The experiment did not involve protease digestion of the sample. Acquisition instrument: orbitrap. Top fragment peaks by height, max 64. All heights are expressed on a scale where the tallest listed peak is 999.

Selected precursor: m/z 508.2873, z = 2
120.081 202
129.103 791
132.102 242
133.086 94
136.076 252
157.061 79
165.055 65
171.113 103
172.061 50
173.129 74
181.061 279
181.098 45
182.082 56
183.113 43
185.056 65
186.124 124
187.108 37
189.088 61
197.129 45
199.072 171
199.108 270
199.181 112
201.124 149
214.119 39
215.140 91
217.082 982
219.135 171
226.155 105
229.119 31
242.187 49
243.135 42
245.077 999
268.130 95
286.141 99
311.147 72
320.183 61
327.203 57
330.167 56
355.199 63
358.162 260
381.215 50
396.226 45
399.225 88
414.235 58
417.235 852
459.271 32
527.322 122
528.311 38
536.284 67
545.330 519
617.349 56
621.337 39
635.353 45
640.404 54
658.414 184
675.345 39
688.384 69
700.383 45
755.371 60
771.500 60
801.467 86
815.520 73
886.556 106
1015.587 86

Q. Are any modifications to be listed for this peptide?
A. The answer is no.

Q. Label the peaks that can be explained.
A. 132.102 (y1) | 171.113 (internal PT-CO) | 181.098 (internal PT-H2O) | 189.088 (internal TS) | 199.108 (internal PT) | 201.124 (y2-H2O) | 215.140 (internal EL-CO) | 217.082 (a2) | 219.135 (y2) | 226.155 (internal KP) | 242.187 (internal IK) | 243.135 (internal EL) | 245.077 (b2) | 268.130 (internal PTS-H2O) | 286.141 (internal PTS) | 320.183 (y3) | 327.203 (internal KPT) | 330.167 (a3) | 358.162 (b3) | 399.225 (b7++) | 414.235 (internal KPTS) | 417.235 (y4) | 527.322 (y5-H2O) | 545.330 (y5) | 640.404 (y6-H2O) | 658.414 (y6) | 771.500 (y7)

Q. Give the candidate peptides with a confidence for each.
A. DELIKPTSL (confidence 99%)

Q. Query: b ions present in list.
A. b2, b3 and b7.

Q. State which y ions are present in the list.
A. y1, y2, y3, y4, y5, y6 and y7.

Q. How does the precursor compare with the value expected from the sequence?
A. Since the calculated m/z is 508.2871, the error works out to +0.3 ppm.

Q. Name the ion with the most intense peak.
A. The annotation at m/z 245.077 is b2, which stands for the first 2 residues (DE), charge 1+.